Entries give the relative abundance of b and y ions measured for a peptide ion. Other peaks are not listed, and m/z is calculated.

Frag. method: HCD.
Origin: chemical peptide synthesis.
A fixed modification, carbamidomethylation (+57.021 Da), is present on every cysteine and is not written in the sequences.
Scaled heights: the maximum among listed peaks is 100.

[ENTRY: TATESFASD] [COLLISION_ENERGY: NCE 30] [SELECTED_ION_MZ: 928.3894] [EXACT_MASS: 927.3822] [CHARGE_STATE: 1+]
    173.09 = 100.0 <b2>
    221.08 = 69.6 <y2>
    274.14 = 69.6 <b3>
    292.11 = 33.9 <y3>
    403.18 = 53.6 <b4>
    490.21 = 67.9 <b5>
    526.21 = 25.0 <y5>
    637.28 = 37.5 <b6>
$$$$

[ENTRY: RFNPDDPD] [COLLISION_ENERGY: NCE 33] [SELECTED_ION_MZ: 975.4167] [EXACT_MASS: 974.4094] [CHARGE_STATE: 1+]
    231.10 = 2.0 <y2>
    304.18 = 2.0 <b2>
    346.12 = 1.0 <y3>
    418.22 = 5.0 <b3>
    558.20 = 3.0 <y5>
    630.30 = 27.0 <b5>
    745.33 = 100.0 <b6>
    842.38 = 1.0 <b7>
$$$$

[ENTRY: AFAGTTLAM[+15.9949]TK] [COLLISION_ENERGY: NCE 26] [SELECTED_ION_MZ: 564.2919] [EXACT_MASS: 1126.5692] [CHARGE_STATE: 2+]
    147.11 = 2.0 <y1>
    219.11 = 100.0 <b2>
    248.16 = 5.0 <y2>
    290.15 = 26.0 <b3>
    347.17 = 6.0 <b4>
    391.21 = 2.0 <y7++>
    395.20 = 8.0 <y3>
    448.22 = 5.0 <b5>
    455.24 = 6.0 <y9++>
    466.23 = 21.0 <y4>
    528.77 = 9.0 <y10++>
    549.27 = 1.0 <b6>
    579.32 = 15.0 <y5>
    662.35 = 2.0 <b7>
    680.36 = 27.0 <y6>
    781.41 = 14.0 <y7>
    838.43 = 48.0 <y8>
    909.47 = 71.0 <y9>
$$$$

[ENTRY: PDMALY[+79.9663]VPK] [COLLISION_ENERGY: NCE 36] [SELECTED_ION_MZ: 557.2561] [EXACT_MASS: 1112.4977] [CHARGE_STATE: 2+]
    147.11 = 16.0 <y1>
    213.09 = 100.0 <b2>
    244.17 = 92.0 <y2>
    343.23 = 18.0 <y3>
    344.13 = 27.0 <b3>
    415.16 = 17.0 <b4>
    528.25 = 11.0 <b5>
    586.26 = 21.0 <y4>
    699.35 = 25.0 <y5>
    770.38 = 23.0 <y6>
    771.28 = 11.0 <b6>
    870.35 = 1.0 <b7>
    901.43 = 16.0 <y7>
    1016.45 = 19.0 <y8>
$$$$

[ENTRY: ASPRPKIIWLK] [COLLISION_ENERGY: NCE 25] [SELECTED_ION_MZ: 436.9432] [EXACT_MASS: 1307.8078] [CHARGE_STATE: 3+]
    147.11 = 4.0 <y1>
    159.08 = 15.0 <b2>
    260.20 = 2.0 <y2>
    336.73 = 2.0 <y5++>
    375.73 = 1.0 <b7++>
    446.28 = 5.0 <y3>
    525.32 = 1.0 <b9++>
    559.36 = 5.0 <y4>
    575.88 = 100.0 <y9++>
    581.86 = 1.0 <b10++>
    619.39 = 16.0 <y10++>
    637.38 = 4.0 <b6>
    672.44 = 2.0 <y5>
$$$$